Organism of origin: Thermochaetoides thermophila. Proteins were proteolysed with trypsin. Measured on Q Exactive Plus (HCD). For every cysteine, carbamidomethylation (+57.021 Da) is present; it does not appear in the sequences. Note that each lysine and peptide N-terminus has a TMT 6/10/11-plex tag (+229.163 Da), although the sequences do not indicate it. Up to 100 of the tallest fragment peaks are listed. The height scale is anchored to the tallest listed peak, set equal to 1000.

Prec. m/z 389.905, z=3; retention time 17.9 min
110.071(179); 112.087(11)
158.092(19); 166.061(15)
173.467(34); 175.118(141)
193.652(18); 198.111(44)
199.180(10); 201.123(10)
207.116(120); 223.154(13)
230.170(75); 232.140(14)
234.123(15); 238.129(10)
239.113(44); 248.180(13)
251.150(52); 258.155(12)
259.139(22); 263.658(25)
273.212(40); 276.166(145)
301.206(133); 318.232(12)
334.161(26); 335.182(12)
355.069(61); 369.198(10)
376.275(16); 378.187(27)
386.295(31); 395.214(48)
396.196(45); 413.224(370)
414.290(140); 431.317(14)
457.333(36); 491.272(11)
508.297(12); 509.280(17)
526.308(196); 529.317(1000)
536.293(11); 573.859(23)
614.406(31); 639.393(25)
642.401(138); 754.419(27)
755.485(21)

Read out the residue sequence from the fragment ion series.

Neutral mass 1166.693 Da (precursor m/z 389.905, 3+).

y series read C-terminus first; origin at water plus a proton (19.018):
y1 175.118: +156.100 = R
y2 276.166: +101.048 = T
y3 413.224: +137.058 = H
y4 526.308: +113.084 = L/I
y5 639.393: +113.085 = L/I
y6 754.419: +115.026 = D
From the last y ion to the whole peptide (MH+): 413.28 = possibly A + L/I, after taking off the terminal +229.16 (order not shown)

b ions, from the N-terminus, starting at a proton (1.007):
b1 301.206: +300.199 = A with the terminal +229.16
b2 414.290: +113.084 = L/I
b3 529.317: +115.027 = D
b4 642.401: +113.084 = L/I
b5 755.485: +113.084 = L/I
From the final b ion to the full peptide (MH+, water subtracted): 394.20 = an open gap

The matching sequence is AIDILHTR, which has a calculated mass of 1166.697 Da. The masses do not tell L from I, so that choice is not read from the ladders.

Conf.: near certain, 99%
Fragment assignments: {"110.07": "Imm-H", "112.09": "Imm-R-NH3", "158.09": "y1-NH3", "175.12": "y1", "198.11": "y3-H2O++", "207.12": "y3++", "223.15": "LH-CO internal", "230.17": "cleaved tag", "239.11": "HT internal", "251.15": "LH internal", "258.16": "y2-H2O", "259.14": "y2-NH3", "263.66": "y4++", "273.21": "a1", "276.17": "y2", "301.21": "b1", "369.20": "y6-NH3++", "386.30": "a2", "395.21": "y3-H2O", "396.20": "y3-NH3", "413.22": "y3", "414.29": "b2", "508.30": "y4-H2O", "509.28": "y4-NH3", "526.31": "y4", "529.32": "b3", "614.41": "a4", "639.39": "y5", "642.40": "b4", "754.42": "y6", "755.49": "b5"}